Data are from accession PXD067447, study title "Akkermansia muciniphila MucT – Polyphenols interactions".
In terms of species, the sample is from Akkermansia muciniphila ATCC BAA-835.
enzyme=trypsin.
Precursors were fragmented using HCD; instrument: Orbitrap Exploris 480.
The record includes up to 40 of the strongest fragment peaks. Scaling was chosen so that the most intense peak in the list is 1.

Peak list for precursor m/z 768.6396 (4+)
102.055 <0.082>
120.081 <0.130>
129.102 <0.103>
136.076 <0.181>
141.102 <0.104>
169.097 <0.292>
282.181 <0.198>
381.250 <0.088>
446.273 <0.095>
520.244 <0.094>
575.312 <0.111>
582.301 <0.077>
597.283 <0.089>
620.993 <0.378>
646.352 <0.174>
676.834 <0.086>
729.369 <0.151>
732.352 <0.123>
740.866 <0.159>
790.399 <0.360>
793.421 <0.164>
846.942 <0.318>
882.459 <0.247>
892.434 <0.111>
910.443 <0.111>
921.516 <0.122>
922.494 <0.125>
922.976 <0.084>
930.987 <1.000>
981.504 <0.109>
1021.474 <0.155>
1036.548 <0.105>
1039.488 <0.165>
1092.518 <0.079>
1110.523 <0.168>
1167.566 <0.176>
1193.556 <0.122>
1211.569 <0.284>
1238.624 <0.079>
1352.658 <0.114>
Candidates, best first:
  ETVNRFYEATPAIVQNAMDKFAELTGR, probability 0.99
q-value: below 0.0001; Source protein: Pyruvate flavodoxin/ferredoxin oxidoreductase domain protein (Amuc_0799, B2UQ98); Position in protein: 234-260; Protein's organism: Akkermansia muciniphila; Measured neutral mass: 3070.529 Da
Peak assignments:
a1: 102.055
imm F: 120.081
imm Y: 136.076
int PA-28: 141.102
int PA: 169.097
int PAI: 282.181
int PAIV: 381.250
y4: 446.273
b8^2: 520.244
y5: 575.312
b5-18: 582.301
b10-18^2: 597.283
y17^3: 620.993
y6: 646.352
y12^2: 676.834
b6-18: 729.369
y13-17^2: 732.352
y13^2: 740.866
y14^2: 790.399
y7: 793.421
y15^2: 846.942
y16^2: 882.459
b7-18: 892.434
b7: 910.443
y8: 921.516
y17^2: 930.987
y18^2: 981.504
b8-18: 1021.474
y9: 1036.548
b8: 1039.488
b9-18: 1092.518
b9: 1110.523
b10-18: 1193.556
b10: 1211.569
y11: 1238.624
y12: 1352.658